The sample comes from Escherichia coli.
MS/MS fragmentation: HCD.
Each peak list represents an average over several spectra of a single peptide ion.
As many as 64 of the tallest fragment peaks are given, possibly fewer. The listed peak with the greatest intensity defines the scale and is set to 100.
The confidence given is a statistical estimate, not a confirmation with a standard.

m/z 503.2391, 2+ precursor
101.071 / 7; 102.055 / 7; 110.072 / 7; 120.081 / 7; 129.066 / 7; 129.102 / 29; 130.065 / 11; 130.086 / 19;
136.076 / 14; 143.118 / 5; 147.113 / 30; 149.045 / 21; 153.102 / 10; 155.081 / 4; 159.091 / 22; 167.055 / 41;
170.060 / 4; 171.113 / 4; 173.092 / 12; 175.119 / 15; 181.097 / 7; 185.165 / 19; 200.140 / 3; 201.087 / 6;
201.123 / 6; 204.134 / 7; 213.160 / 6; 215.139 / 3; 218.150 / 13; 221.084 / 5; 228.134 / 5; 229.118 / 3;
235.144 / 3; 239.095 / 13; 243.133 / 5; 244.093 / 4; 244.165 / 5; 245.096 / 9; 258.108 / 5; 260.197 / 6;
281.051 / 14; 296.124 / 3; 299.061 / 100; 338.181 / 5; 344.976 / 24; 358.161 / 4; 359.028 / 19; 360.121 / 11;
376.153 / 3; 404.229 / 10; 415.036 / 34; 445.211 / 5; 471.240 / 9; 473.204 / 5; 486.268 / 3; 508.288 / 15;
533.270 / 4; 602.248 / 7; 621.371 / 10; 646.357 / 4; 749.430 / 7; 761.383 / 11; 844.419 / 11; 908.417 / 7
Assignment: PM(+15.99)DIEWAK
Confidence in the match: secure, 99%
Chemical formula: C45H68N10O14S | Theoretical neutral mass: 1004.4637 Da | Intensity explained: 33% | Bond coverage: 7 of 7 | Protein match: Phosphoenolpyruvate synthase (ppsA, P23538) | Organism: Escherichia coli
Fragment matches:
147.113: y1
218.150: y2
404.229: y3
533.270: y4
646.357: y5
761.383: y6
908.417: y7
245.096: b2
360.121: b3
473.204: b4
602.248: b5
129.102: y1-H2O
130.086: y1-NH3
200.140: y2-H2O
201.123: y2-NH3
844.419: y7-CH4SO
181.097: b2-CH4SO
296.124: b3-CH4SO
445.211: a4
471.240: precursor-CH4SO^2
358.161: DIE internal
376.153: M(+15.99)DI internal
102.055: Imm-E
159.091: Imm-W